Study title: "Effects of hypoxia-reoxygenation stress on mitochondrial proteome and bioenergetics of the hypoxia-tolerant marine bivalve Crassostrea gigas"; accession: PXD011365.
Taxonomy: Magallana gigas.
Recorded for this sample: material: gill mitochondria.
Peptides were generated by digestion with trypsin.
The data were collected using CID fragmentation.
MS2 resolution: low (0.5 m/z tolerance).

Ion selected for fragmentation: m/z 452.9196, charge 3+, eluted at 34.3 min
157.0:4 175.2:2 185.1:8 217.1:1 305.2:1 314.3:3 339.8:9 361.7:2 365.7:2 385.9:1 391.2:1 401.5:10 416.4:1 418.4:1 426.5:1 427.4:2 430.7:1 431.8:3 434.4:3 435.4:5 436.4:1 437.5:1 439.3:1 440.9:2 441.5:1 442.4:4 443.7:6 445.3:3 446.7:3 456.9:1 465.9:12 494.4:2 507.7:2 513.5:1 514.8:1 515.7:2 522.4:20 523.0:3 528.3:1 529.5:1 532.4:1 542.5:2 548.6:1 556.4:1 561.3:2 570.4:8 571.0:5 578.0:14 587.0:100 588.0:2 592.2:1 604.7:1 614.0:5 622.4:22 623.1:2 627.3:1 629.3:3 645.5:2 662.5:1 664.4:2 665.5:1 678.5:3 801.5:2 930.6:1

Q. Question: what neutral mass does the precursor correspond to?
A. 1355.737 Da. Working: subtract the proton mass 1.00728 from the m/z, then multiply by 3.

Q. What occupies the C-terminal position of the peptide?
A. R (arginine).

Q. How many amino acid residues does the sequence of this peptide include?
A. 12 residues in total.

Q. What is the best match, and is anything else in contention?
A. LAELEAENAKLR
Match confidence: confident

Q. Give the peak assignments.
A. 401.5: y7^2; 465.9: y8^2; 522.4: y9^2; 587.0: y10^2; 622.4: y11^2; 185.1: b2; 578.0: y10-H2O^2

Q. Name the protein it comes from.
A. Non-neuronal cytoplasmic intermediate filament protein (CGI_10010873, K1PBC0), residues 345 to 356 (other genes whose proteins hold it: 6).

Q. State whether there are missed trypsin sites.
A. Missed sites: 1, after K10.

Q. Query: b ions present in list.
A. b2.

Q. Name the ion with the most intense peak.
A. Identity of m/z 587.0: y10^2 - the last 10 residues (ELEAENAKLR), charge 2+.